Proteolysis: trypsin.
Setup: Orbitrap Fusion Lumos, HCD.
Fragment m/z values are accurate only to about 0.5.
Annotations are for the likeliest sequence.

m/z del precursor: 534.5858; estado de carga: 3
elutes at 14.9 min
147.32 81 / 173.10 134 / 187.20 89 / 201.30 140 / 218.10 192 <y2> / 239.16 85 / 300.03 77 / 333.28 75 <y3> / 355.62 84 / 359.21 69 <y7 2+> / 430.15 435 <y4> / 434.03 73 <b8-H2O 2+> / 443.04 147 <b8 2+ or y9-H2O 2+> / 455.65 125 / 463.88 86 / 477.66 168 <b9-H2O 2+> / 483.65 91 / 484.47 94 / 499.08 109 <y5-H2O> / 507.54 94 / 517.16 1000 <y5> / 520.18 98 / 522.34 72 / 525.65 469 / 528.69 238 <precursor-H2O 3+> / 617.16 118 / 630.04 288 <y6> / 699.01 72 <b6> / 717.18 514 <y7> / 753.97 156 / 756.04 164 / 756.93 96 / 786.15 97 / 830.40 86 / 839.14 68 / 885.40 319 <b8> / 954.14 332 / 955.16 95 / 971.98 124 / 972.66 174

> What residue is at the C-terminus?
Lysine, i.e. K.

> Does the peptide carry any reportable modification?
No, none.

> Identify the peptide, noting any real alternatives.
{"VFHGEEGESISPDAK": "99%"}

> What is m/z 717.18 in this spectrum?
The m/z 717.18 peak is y7, meaning the last 7 residues (SISPDAK), charge 1+.

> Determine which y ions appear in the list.
y2, y3, y4, y5, y6 and y7.